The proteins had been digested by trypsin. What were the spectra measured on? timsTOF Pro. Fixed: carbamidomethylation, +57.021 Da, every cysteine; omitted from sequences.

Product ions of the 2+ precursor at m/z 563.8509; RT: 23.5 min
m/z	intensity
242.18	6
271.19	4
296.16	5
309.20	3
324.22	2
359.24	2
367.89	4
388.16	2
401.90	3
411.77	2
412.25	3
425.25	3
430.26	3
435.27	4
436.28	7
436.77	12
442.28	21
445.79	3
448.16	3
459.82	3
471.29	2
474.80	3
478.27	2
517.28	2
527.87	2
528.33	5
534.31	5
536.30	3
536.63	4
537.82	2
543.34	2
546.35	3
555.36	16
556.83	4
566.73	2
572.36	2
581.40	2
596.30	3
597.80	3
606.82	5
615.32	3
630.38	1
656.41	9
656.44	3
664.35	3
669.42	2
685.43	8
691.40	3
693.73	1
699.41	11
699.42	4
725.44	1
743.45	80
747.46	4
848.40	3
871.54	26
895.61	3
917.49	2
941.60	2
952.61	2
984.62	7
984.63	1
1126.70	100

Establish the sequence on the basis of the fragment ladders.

For the precursor at m/z 563.8509 in charge state 2+, the neutral mass is 1125.687 Da.

y series, read from the C-terminus, beginning at water plus a proton (19.018):
y? 442.28: +423.26 = a stretch of undetermined residues
y? 555.36: +113.08 = L/I
y? 656.41: +101.05 = T
y? 743.45: +87.04 = S
y? 871.54: +128.09 = K
y? 984.62: +113.08 = L/I
What is left from the last y ion to MH+: 142.07 = a mass that would fit A + A

b series (read from the N-terminus; start 1.007, a proton):
b? 471.29: +470.28 = a stretch of undetermined residues
b? 685.43: +214.14 = possibly L/I + T
What is left from the last b ion to MH+ less water: 423.25 = a stretch of undetermined residues

Result: (142.07 Da)LKSTL(423.26 Da), incomplete where a mass is shown. Each L may be isoleucine.

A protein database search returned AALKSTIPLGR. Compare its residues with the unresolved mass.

AA accounts for the 142.07 gap (calc. 142.074).
PLGR accounts for the 423.26 gap (calc. 423.259).
Its calculated mass is 1125.687 Da, and the precursor gives 1125.687.

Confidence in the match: secure, 99%
Peak labels:
- 425.25: y4-NH3
- 436.28: y8²⁺
- 442.28: y4
- 471.29: b5
- 528.33: y10²⁺
- 555.36: y5
- 656.41: y6
- 685.43: b7
- 725.44: y7-H2O
- 743.45: y7
- 871.54: y8
- 984.62: y9
- 1126.70: prec